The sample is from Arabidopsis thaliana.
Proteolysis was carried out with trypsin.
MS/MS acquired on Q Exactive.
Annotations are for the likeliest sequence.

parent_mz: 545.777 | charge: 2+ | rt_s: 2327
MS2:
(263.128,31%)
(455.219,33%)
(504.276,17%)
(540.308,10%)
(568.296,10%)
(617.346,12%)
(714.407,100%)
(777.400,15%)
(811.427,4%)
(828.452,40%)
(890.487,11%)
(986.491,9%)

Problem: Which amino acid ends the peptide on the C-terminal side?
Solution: Lysine [K].

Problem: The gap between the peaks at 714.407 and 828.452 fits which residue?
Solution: gap=114.045; residue=asparagine (N); residue mass=114.043

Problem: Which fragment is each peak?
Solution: y4 = 504.276 | y5 = 617.346 | y6 = 714.407 | y7 = 828.452 | y7-NH3 = 811.427 | int(PLEDL) = 568.296

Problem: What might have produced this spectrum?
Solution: DFNPLEDLK (confident)

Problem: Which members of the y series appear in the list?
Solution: y4, y5, y6 and y7.